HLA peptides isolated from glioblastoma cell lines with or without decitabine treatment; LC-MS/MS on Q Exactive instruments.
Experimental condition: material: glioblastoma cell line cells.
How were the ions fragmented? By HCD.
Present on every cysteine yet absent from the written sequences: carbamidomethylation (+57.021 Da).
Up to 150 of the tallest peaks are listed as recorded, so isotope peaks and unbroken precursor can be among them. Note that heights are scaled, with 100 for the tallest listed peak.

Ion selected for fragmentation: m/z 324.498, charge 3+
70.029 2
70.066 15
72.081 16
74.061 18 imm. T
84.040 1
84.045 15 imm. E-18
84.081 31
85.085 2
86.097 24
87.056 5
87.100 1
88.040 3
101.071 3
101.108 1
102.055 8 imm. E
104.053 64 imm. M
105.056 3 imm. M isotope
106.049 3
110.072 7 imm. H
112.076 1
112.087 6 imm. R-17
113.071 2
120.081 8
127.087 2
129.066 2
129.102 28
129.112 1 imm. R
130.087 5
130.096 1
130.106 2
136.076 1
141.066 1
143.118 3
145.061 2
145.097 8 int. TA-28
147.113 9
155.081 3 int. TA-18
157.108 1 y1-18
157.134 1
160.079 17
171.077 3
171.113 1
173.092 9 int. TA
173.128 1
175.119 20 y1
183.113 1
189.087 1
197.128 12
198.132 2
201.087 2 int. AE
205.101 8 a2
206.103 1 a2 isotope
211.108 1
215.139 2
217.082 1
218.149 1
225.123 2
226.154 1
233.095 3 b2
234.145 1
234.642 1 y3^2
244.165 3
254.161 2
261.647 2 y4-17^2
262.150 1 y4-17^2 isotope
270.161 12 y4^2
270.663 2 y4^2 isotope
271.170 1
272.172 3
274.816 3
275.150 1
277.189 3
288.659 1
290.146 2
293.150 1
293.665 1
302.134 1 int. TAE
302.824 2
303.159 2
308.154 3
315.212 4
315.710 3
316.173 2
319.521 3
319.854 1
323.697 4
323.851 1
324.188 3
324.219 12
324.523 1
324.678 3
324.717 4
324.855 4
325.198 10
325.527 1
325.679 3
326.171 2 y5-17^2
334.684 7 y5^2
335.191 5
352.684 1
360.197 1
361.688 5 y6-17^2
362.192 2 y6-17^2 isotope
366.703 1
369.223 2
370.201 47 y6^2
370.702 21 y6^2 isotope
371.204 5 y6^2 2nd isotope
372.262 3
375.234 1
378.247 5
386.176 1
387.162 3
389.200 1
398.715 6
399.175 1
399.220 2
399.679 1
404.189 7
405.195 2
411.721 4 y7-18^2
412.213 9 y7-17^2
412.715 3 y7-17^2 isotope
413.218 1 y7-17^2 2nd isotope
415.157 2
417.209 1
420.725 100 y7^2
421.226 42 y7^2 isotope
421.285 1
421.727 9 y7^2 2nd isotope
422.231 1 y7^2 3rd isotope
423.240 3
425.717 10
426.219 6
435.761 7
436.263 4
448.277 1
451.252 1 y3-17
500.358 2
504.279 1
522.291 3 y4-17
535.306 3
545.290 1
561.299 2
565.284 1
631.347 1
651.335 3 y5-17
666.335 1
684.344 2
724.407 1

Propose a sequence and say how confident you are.
MTAEAHRR, probability 90%

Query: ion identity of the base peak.
The m/z 420.725 peak is y7^2, meaning the last 7 residues (TAEAHRR), charge 2+.

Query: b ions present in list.
b2.